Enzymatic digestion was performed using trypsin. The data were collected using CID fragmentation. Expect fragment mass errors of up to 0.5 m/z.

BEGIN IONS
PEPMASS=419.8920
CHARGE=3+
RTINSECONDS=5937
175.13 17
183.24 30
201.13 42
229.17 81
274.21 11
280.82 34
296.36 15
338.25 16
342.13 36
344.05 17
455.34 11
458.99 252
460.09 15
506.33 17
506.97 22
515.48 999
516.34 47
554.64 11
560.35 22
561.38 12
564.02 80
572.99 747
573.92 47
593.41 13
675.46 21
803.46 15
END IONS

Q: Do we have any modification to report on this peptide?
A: No, there is none to report.

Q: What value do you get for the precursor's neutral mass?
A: The value is 1256.654 Da, the product of (m/z − 1.00728) and 3.

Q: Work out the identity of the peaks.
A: 560.35 -> y4, 280.82 -> y4 2+, 675.46 -> y5 +D, 803.46 -> y6 +Q, 458.99 -> y7 2+ +L, 515.48 -> y8 2+ +L, 572.99 -> y9 2+ +D, 229.17 -> b2 +ID, 342.13 -> b3 +L, 455.34 -> b4 +L, 564.02 -> y9-H2O 2+, 201.13 -> a2

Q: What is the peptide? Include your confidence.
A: IDLLQDTFHR
P(correct): 0.99
Not ruled out: none in contention

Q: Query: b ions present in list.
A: b2, b3 and b4.

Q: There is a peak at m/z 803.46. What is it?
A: m/z: 803.46 | Ion: y6 | Description: the last 6 residues (QDTFHR), charge 1+

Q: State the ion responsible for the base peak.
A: The ion y8 2+ accounts for m/z 515.48: the last 8 residues (LLQDTFHR), charge 2+.

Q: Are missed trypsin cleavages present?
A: Count: 0.